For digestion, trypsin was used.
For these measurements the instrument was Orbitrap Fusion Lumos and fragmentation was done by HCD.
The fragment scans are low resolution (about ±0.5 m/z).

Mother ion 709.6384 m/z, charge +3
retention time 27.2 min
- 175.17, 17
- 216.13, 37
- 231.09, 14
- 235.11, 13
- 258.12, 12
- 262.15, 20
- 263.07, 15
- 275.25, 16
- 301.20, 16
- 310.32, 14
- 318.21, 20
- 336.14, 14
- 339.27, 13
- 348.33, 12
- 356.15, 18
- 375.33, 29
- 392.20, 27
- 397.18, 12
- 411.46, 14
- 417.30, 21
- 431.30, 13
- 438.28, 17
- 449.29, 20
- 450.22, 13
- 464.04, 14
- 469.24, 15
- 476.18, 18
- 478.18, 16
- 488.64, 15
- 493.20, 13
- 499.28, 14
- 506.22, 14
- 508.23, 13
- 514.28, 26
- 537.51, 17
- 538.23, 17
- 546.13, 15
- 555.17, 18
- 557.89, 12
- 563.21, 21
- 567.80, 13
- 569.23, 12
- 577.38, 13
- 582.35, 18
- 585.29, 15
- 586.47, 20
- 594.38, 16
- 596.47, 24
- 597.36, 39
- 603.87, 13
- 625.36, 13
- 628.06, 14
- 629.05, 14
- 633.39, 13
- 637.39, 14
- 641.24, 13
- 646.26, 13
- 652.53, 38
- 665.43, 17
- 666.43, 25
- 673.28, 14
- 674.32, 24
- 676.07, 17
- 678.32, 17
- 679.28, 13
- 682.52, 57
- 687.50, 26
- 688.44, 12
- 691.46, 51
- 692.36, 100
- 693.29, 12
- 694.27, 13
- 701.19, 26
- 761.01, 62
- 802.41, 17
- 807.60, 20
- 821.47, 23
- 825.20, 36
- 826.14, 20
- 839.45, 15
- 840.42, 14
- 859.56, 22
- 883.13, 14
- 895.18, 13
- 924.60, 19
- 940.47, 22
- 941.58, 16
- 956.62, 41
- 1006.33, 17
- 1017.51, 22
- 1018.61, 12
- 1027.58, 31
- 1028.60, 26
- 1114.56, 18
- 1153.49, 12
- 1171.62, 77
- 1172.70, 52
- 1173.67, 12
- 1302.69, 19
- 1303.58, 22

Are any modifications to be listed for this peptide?
Yes - oxidation on M3.

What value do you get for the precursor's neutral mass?
M = (m/z − 1.00728) × 3 = 2125.893 Da.

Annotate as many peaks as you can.
275.25 y2+ +KK, 438.28 y3+ +Y, 596.47 y5+ +SA, 839.45 y7+ +EN, 940.47 y8+ +T, 1027.58 y9+ +S, 514.28 y9++, 1114.56 y10+ +S, 557.89 y10++, 1171.62 y11+ +G, 586.47 y11++, 1302.69 y12+ +M, 687.50 y13++ +A, 761.01 y14++ +F, 883.13 y16++ +DE, 956.62 y17++ +M[Oxidation], 216.13 b2+ +TN, 478.18 b4+ +M[Oxidation]D, 594.38 b11++, 821.47 y7-H2O+, 825.20 b7+ or y15++, 941.58 y8+ isotope, 1028.60 y9+ isotope, 1172.70 y11+ isotope

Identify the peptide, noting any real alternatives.
1. TNM[Oxidation]DEFAMGSSTENSAYKK, probability 99%

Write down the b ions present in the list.
b2, b4 and b11.

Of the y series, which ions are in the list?
y2, y3, y5, y7, y8, y9, y10, y11, y12, y13, y14, y16 and y17.

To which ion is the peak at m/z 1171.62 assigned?
Ion: y11+. m/z: 1171.62. Corresponds to the last 11 residues (GSSTENSAYKK), charge 1+.

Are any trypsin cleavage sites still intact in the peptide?
Uncut after K18; total 1.